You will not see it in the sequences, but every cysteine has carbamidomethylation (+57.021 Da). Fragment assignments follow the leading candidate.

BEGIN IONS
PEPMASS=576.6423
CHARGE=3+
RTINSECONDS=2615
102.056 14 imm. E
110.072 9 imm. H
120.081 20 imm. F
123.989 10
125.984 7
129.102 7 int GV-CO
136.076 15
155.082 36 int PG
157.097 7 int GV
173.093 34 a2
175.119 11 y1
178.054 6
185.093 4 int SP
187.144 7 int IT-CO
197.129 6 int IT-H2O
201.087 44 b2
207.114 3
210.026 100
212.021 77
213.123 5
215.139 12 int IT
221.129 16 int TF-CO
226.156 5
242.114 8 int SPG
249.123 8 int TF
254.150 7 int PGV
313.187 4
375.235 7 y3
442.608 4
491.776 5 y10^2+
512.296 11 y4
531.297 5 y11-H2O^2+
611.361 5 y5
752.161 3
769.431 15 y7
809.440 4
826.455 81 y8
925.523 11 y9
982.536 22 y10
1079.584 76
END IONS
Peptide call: AEITFSPGVGGTVHTVR 0.99
Modifications: none
Chemical formula: C76H122N22O24
Theoretical neutral mass: 1726.9002 Da
Precursor mass error: +2.8 ppm
Explained intensity: 56%
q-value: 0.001
Protein: Uncharacterized protein (HMPREF9195_02378, A0AA87NSI6)
Residues: 39-55
Neutral mass: 1726.905 Da
Cleavage: one end was not made by the enzyme

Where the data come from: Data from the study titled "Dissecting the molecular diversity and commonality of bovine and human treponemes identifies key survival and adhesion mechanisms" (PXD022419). Recorded for this sample: material: cell pellet. The protein sample was treated with trypsin for digestion. The measurements were made on Q Exactive.